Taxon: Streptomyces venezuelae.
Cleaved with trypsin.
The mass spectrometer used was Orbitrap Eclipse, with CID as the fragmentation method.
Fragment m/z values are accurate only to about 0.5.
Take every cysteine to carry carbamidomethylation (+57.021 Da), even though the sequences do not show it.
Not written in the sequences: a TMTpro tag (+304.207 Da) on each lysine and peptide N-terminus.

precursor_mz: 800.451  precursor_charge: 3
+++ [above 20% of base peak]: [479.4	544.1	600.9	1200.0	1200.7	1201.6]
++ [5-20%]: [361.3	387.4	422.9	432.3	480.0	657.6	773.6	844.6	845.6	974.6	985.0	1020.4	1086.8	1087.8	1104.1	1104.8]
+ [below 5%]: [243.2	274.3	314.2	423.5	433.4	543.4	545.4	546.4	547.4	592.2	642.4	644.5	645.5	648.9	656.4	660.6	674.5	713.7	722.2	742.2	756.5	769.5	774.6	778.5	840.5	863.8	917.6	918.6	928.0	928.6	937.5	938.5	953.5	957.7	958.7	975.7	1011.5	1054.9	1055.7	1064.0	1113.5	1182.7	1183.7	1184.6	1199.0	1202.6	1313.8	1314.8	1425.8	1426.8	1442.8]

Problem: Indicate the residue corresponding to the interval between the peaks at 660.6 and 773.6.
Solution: Observed 113.0, residue mass 113.1, matched to leucine or isoleucine (L/I).

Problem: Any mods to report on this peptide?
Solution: None.

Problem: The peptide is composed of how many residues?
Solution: 19 residues in total.

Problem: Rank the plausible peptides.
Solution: IELLALELPEGNEEIASVR
Match confidence: almost certain

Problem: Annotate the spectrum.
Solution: 361.3 (y3), 432.3 (y4), 545.4 (y5), 674.5 (y6), 917.6 (y8), 974.6 (y9), 1200.7 (y11), 600.9 (y11^2), 1313.8 (y12), 657.6 (y12^2), 1442.8 (y13), 722.2 (y13^2), 660.6 (b3), 773.6 (b4), 844.6 (b5), 422.9 (b5^2), 957.7 (b6), 1086.8 (b7), 1200.0 (b8), 863.8 (b13^2), 985.0 (b15^2), 1020.4 (b16^2), 1113.5 (b18^2), 543.4 (y10-H2O^2), 1183.7 (y11-NH3), 769.5 (y14-H2O^2), 1054.9 (b17-H2O^2), 544.1 (b7^2 or y10-NH3^2), 433.4 (y4 13C), 546.4 (y5 13C), 774.6 (b4 13C), 845.6 (b5 13C), 918.6 (y8 13C), 958.7 (b6 13C), 1087.8 (b7 13C), 1184.6 (y11-NH3 13C), 1201.6 (y11 13C), 1314.8 (y12 13C)

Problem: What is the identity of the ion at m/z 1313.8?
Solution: The ion y12 gives the peak at m/z 1313.8; it corresponds to the last 12 residues (LPEGNEEIASVR), charge 1+.

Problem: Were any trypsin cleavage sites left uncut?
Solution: No missed cleavages.